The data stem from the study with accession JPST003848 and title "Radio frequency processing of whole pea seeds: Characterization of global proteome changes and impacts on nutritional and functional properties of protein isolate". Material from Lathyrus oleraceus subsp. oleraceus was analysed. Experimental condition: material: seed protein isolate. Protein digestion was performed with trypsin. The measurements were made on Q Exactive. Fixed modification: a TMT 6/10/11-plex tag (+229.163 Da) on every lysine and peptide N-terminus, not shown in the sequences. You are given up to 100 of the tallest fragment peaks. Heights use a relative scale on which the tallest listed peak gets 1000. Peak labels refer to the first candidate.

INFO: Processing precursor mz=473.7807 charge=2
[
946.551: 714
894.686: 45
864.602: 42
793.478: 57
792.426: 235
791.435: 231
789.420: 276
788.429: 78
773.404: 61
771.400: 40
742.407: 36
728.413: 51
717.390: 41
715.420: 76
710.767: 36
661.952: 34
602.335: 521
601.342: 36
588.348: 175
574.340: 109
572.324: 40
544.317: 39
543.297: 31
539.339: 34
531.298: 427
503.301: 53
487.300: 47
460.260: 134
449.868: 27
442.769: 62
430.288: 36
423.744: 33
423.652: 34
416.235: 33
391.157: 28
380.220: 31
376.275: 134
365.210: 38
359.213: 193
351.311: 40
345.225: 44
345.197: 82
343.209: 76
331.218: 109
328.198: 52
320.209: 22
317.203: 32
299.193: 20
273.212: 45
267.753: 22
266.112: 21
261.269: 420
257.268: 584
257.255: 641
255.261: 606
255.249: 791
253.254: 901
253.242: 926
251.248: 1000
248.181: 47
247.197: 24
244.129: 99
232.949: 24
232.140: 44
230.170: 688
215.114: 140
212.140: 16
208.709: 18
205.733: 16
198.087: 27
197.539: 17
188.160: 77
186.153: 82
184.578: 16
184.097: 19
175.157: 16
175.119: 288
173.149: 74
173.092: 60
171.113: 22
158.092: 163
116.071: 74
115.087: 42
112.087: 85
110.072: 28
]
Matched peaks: 175.119 y1 | 232.140 y2 | 345.225 y3 | 487.300 y5 | 588.348 y6 | 359.213 b1 | 460.260 b2 | 531.298 b3 | 602.335 b4 | 715.420 b5 | 158.092 y1-NH3 | 215.114 y2-NH3 | 328.198 y3-NH3 | 331.218 a1 | 503.301 a3 | 574.340 a4 | 946.551 prec | 112.087 immonium R-NH3 | 230.170 cleaved tag
Proposed peptides:
1. ETAALGR 98%
PTMs: only the fixed ones
Calculated mass: 945.5446 Da
Matched intensity: 31%
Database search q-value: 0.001
Species: Pisum sativum
Observed mass: 945.547 Da
Residues the ladder does not order: none